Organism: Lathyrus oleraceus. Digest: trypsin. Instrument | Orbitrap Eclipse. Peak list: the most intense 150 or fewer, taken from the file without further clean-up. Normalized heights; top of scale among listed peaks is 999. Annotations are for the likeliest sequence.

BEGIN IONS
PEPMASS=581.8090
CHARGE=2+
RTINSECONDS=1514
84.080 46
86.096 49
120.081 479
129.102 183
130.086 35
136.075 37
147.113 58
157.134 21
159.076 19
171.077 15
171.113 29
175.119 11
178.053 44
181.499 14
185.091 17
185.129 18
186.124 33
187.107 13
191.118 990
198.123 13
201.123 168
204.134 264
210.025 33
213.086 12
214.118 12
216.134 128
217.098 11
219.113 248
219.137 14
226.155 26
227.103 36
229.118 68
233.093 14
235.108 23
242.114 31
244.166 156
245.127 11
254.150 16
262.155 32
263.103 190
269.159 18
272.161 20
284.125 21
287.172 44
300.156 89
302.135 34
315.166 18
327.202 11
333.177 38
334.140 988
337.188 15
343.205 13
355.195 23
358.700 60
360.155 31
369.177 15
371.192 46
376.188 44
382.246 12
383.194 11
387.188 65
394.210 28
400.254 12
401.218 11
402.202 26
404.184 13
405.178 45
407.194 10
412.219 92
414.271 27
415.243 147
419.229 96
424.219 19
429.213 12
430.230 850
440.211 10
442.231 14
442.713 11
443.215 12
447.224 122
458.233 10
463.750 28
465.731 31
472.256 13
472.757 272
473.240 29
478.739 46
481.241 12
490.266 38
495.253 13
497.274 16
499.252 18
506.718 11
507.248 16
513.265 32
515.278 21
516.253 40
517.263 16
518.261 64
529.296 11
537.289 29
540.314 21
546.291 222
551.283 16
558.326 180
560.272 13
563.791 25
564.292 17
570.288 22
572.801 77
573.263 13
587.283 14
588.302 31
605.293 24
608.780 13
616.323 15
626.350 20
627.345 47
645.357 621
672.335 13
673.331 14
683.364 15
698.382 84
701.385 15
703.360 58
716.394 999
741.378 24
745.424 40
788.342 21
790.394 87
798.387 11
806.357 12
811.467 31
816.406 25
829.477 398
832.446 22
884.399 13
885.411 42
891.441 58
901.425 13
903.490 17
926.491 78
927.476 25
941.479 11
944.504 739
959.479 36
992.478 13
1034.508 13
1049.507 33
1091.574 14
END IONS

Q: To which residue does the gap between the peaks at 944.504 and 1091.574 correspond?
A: Gap 147.070: phenylalanine (F), residue mass 147.068.

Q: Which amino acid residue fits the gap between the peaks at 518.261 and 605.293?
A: The gap amounts to 87.032; the matching residue is serine (S) at residue mass 87.032.

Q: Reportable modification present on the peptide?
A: No, there is none to report.

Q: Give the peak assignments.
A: 147.11 is y1+, 204.13 is y2+, 333.18 is y3+, 430.23 is y4+, 558.33 is y5+, 645.36 is y6+, 716.39 is y7+, 358.70 is y7++, 829.48 is y8+, 415.24 is y8++, 944.50 is y9+, 472.76 is y9++, 1091.57 is y10+, 546.29 is y10++, 219.11 is b2+, 334.14 is b3+, 447.22 is b4+, 518.26 is b5+, 605.29 is b6+, 959.48 is b9+, 129.10 is y1-H2O+, 130.09 is y1-NH3+, 186.12 is y2-H2O+, 187.11 is y2-NH3+, 315.17 is y3-H2O+, 412.22 is y4-H2O+, 540.31 is y5-H2O+, 627.35 is y6-H2O+, 698.38 is y7-H2O+, 811.47 is y8-H2O+, 926.49 is y9-H2O+, 927.48 is y9-NH3+, 463.75 is y9-H2O++, 537.29 is y10-H2O++, 429.21 is b4-H2O+, 587.28 is b6-H2O+, 941.48 is b9-H2O+, 191.12 is a2+, 419.23 is a4+, 490.27 is a5+, 572.80 is parent-H2O++, 157.13 is internal LA-CO, 159.08 is internal AS, 185.13 is internal LA, 198.12 is internal SK-H2O, 201.12 is internal DL-CO, 216.13 is internal SK, 226.16 is internal KP, 227.10 is internal PE, 229.12 is internal DL, 235.11 is internal FD-CO, 254.15 is internal LAS-H2O, 263.10 is internal FD, 269.16 is internal ASK-H2O, 272.16 is internal LAS, 284.13 is internal PEG, 287.17 is internal ASK, 300.16 is internal DLA, 337.19 is internal KPE-H2O, 355.20 is internal KPE, 376.19 is internal FDL, 387.19 is internal DLAS, 400.25 is internal LASK, 442.23 is internal SKPE, 84.08 is imm(K-NH3), 86.10 is imm(L/I), 120.08 is imm(F)

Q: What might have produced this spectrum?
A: AFDLASKPEGK
Estimated confidence: very strong

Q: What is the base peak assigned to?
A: The ion y7+ accounts for m/z 716.394: the last 7 residues (ASKPEGK), charge 1+.